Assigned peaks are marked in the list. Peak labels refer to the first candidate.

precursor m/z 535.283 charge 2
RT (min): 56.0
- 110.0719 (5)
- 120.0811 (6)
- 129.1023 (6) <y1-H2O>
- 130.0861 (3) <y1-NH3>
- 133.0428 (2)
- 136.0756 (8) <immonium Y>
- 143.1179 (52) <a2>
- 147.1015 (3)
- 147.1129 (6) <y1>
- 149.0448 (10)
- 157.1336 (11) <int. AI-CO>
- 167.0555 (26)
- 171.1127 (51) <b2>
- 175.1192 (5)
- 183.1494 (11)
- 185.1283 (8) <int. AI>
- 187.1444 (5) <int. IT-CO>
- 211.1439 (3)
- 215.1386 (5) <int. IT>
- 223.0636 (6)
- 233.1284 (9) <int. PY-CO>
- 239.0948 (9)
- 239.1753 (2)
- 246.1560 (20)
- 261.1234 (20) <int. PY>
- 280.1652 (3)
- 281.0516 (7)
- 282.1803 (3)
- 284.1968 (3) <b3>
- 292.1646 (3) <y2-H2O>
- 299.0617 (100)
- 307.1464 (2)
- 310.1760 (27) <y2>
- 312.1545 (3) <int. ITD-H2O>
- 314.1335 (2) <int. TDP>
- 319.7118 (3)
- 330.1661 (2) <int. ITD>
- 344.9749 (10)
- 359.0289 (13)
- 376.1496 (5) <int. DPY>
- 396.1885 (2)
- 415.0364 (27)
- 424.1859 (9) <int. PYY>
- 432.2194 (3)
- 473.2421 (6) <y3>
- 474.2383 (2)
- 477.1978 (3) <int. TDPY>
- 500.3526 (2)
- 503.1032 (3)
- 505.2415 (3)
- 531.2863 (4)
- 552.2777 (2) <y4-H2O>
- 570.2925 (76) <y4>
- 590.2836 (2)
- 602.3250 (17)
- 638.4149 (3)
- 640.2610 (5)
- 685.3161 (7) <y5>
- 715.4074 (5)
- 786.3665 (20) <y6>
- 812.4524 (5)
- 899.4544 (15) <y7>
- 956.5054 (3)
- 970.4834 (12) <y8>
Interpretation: VAITDPYYK
ID confidence: 99%
Explained intensity: 53%
Bonds covered: 8 of 8
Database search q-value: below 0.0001
Protein: Flagellar associated protein (CHLRE_14g614850v5, A0A2K3CXH6)
Residues: 1232-1240
Protein's organism: Chlamydomonas reinhardtii

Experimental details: The sample material stems from Chlamydomonas reinhardtii. The proteins were cleaved with trypsin. Acquired on Q Exactive HF with HCD.